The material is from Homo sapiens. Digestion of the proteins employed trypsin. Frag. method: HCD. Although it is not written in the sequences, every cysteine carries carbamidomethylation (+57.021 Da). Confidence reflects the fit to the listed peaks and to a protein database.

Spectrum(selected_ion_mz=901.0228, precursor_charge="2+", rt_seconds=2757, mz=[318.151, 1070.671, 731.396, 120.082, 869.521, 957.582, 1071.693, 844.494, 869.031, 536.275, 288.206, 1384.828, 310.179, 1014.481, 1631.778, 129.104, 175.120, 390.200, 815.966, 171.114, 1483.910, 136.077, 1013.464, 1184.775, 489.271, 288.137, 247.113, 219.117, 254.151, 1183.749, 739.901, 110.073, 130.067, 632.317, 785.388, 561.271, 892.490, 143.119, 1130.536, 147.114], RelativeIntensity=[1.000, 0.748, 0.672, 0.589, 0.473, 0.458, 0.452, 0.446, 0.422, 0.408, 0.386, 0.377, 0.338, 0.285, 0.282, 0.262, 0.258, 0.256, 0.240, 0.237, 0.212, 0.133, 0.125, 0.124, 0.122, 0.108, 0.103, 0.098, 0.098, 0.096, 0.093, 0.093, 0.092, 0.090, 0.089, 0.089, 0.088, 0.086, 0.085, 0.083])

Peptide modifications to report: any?
Affirmative: oxidation on M3.

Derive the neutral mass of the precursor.
The expression (m/z − 1.00728) × 2 evaluates to 1800.031 Da.

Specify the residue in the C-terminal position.
K, lysine.

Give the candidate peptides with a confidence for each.
#1 AVM[+15.9949]VSNILLINKVNEK (very strong)

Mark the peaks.
147.114	y1 +K
390.200	y3 +NE
489.271	y4 +V
844.494	y7 +INK
957.582	y8 +L
1070.671	y9 +L
1183.749	y10 +I
1384.828	y12 +SN
1483.910	y13 +V
815.966	y14++ +M[+15.9949]
171.114	b2 +AV
318.151	b3 +M[+15.9949]
129.104	y1-H2O
254.151	b3-CH4SO
143.119	a2
219.117	internal VM[+15.9949]-CO
247.113	internal VM[+15.9949]

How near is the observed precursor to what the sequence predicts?
Theoretical m/z = 901.0162, thus error = +7.3 ppm.

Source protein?
Guanine deaminase (GDA, Q9Y2T3), residues 346 to 361.

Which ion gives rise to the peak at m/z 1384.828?
That's y12 at m/z 1384.828, in other words the last 12 residues (SNILLINKVNEK), charge 1+.

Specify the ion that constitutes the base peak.
mz=318.151; ion=b3; description=the first 3 residues (AVM), charge 1+